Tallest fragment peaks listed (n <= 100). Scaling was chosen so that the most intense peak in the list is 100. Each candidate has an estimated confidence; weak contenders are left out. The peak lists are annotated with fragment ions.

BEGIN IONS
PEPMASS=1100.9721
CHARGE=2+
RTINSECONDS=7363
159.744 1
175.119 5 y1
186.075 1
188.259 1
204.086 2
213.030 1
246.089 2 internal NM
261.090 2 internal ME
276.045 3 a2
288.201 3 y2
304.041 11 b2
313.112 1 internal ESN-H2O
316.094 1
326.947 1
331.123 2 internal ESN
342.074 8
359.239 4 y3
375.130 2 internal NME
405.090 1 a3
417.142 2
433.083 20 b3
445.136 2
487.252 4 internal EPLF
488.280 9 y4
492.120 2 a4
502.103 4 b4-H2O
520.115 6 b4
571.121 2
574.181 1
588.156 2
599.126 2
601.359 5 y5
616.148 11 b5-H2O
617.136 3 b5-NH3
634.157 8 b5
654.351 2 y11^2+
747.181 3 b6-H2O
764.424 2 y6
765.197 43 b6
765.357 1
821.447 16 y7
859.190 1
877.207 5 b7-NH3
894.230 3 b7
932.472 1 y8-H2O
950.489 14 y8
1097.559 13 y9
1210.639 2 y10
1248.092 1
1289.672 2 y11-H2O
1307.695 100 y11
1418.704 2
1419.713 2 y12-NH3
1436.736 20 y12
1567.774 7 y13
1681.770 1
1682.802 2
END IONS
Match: C[Pyro-carbamidomethyl]C[Carbamidomethyl]ESNMEPLFEGYIEALR
Estimated confidence: strong
Precursor error: +1.0 ppm
Bond coverage: 16 of 17
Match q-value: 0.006
Neutral mass: 2199.930 Da
Order not fixed by the main ion series: C1-C2

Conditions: The sample: strain: C57BL/6J; material: feces; treatment: 20% casein protein diet. Peptides were produced with trypsin as the protease. Note that the data were acquired on Q Exactive HF with HCD fragmentation.